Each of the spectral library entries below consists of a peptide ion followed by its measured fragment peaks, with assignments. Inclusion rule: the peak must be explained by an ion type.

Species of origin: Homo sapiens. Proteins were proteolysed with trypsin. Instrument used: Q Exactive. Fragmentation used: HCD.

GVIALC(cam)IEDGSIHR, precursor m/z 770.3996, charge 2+
• 129.102,97 = a2
• 133.043,53 = Imm-C(cam)
• 157.097,88 = b2
• 157.133,57 = int. IA-CO
• 175.119,150 = y1
• 185.128,98 = int. IA
• 246.127,65 = int. LC(cam)-CO
• 270.181,508 = b3
• 274.121,82 = int. LC(cam)
• 295.151,16 = y2-NH3
• 298.212,19 = int. IAL
• 312.177,88 = y2
• 313.223,122 = a4
• 341.218,435 = b4
• 345.158,69 = int. ALC(cam)
• 425.261,37 = y3
• 426.307,58 = a5
• 454.301,68 = b5
• 458.243,35 = int. IALC(cam)
• 512.292,32 = y4
• 534.747,19 = y9-H2O²⁺
• 543.752,92 = y9²⁺
• 552.287,18 = y5-NH3
• 569.314,466 = y5
• 586.337,22 = a6
• 600.294,76 = y10²⁺
• 614.331,43 = b6
• 635.811,49 = y11²⁺
• 684.340,223 = y6
• 692.355,29 = y12²⁺
• 795.372,40 = y7-H2O
• 796.361,17 = y7-NH3
• 813.382,500 = y7
• 909.439,16 = y8-NH3
• 926.466,505 = y8
• 1068.487,53 = y9-H2O
• 1069.473,102 = y9-NH3
• 1086.496,1000 = y9
• 1181.568,19 = y10-H2O
• 1199.580,529 = y10
• 1253.596,22 = y11-NH3
• 1270.618,435 = y11
• 1383.704,52 = y12
Posterior probability: 0.99